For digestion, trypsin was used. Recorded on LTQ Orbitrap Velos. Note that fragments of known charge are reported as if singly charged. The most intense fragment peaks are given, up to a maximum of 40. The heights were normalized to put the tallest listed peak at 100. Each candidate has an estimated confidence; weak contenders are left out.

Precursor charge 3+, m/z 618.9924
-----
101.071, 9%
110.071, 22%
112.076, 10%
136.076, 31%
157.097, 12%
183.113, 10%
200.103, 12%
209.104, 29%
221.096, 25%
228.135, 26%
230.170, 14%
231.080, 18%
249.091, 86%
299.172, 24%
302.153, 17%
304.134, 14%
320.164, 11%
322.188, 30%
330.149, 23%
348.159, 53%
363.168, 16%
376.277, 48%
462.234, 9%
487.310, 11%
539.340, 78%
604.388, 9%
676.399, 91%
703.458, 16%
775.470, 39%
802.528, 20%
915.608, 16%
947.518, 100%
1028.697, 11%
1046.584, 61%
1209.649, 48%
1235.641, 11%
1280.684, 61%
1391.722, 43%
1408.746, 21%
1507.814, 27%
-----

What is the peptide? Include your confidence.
{"M[Oxidation]TVVQAYVGDVHYK[TMT6plex]": "99%"}

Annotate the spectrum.
947.52: y6, 676.40: y3, 249.09: b2, 539.34: y2, 1046.58: y7, 1280.68: y9, 348.16: b3, 376.28: y1, 1209.65: y8, 1391.72: y10-17, 775.47: y4, 136.08: Y immonium, 1507.81: y11, 228.14: int. VQ, 221.10: a2, 299.17: int. VQA, 330.15: b3-18, 110.07: H immonium, 1408.75: y10, 231.08: b2-18, 363.17: int. QAY, 230.17: tag ion, 157.10: int. VG, 200.10: int. QA, 320.16: a3, 101.07: Q immonium, 462.23: int. VQAY

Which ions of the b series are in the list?
b2 and b3.

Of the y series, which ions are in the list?
y1, y2, y3, y4, y6, y7, y8, y9, y10 and y11.

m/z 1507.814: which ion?
The peak at m/z 1507.814 is the ion y11, which here means the last 11 residues (VQAYVGDVHYK), charge 1+.

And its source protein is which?
Plasma membrane calcium-transporting ATPase 2 (Atp2b2, Q9R0K7), residues 464 to 477.